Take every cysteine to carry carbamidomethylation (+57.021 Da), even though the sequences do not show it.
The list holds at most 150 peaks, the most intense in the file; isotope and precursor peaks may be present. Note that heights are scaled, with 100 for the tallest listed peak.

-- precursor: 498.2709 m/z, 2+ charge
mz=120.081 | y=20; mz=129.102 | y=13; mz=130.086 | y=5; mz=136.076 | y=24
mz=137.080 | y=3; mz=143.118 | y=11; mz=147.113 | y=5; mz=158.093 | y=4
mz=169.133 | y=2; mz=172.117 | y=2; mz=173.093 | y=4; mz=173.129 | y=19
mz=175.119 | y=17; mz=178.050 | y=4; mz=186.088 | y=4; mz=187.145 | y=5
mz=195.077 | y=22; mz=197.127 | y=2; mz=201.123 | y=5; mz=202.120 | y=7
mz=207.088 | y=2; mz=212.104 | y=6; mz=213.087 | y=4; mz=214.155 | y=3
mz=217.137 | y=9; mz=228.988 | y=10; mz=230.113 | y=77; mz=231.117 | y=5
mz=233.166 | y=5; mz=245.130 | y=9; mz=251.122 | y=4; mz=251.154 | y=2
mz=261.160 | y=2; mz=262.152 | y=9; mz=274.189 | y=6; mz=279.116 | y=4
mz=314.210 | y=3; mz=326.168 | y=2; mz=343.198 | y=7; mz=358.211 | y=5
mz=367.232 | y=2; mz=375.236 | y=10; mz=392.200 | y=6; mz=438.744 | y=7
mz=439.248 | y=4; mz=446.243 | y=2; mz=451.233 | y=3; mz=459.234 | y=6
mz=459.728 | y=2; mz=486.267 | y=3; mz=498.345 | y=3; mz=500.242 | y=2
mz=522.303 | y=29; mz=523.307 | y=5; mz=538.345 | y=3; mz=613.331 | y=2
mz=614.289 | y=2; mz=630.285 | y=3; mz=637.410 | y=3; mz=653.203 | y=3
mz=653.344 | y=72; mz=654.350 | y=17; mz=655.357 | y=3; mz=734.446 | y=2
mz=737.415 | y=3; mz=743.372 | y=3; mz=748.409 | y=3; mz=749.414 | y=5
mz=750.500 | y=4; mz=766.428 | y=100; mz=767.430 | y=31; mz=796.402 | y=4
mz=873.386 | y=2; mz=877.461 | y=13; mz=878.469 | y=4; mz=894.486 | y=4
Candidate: TQIMFLSR - confident, 99%
Monoisotopic mass: 994.5270 Da | Precursor error: +0.3 ppm | Cleavages seen: 7 of 7 | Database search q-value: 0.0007
Fragment assignments: 175.12 y1 | 262.15 y2 | 375.24 y3 | 522.30 y4 | 653.34 y5 | 766.43 y6 | 894.49 y7 | 230.11 b2 | 343.20 b3 | 158.09 y1-NH3 | 358.21 y3-NH3 | 877.46 y7-NH3 | 438.74 y7-H2O++ | 212.10 b2-H2O | 213.09 b2-NH3 | 326.17 b3-NH3 | 202.12 a2 | 173.13 int(LS-CO) | 201.12 int(LS) | 217.14 int(IM-CO) | 233.17 int(FL-CO) | 245.13 int(IM) | 251.12 int(MF-CO) | 261.16 int(FL) | 279.12 int(MF) | 392.20 int(IMF) | 120.08 immonium F | 231.12 b2 iso1 | 439.25 y7-H2O++ iso1 | 523.31 y4 iso1 | 654.35 y5 iso1 | 655.36 y5 iso2 | 767.43 y6 iso1 | 878.47 y7-NH3 iso1

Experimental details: Sample details: organism: Metallosphaera javensis and Candidatus Micrarchaeota ARM-1; material: whole cells; treatment: co-culture with symbiont ARM-1. Peptides were generated by digestion with trypsin. For these measurements the instrument was Orbitrap Exploris 480 and fragmentation was done by HCD.